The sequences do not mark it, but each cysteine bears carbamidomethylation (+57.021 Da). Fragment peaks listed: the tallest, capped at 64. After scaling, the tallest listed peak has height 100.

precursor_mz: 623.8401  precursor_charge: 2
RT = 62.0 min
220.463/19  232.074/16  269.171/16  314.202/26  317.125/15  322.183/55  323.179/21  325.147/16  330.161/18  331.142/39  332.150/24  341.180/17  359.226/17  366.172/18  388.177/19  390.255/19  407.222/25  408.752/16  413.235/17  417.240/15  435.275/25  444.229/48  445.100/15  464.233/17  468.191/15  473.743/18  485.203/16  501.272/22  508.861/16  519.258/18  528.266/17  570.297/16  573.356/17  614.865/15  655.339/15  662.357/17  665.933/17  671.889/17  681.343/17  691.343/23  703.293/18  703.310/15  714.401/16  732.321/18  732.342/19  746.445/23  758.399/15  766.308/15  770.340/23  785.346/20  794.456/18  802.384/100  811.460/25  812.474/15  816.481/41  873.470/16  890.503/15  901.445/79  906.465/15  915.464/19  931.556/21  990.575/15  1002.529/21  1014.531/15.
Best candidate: VACITEQVLTL
Confidence: 99%
Other possibilities: -
Mods: only the fixed ones; Molecular formula: C54H95N13O18S; Theoretical neutral mass: 1245.6639 Da; Matched intensity: 23%; Bond coverage: 6 of 10; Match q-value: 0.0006; Taxon: Homo sapiens; Neutral mass: 1245.666 Da; Peptide ends: one end was not made by the enzyme; Residues the ladder does not order: V1-C3, T5-E6, T10-L11
Matched peaks: 331.142 is b3+ | 444.229 is b4+ | 573.356 is y5+ | 785.346 is b7-NH3+ | 802.384 is b7+ | 901.445 is b8+ | 1014.531 is b9+

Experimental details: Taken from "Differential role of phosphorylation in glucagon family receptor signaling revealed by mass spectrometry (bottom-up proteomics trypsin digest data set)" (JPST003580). The sample was sourced from Homo sapiens. Experimental condition: strain: FreeStyle 293-F; material: cells; treatment: glucagon (1-29); dose: 1 µM; time: 10 min. Proteins were subjected to digestion with trypsin.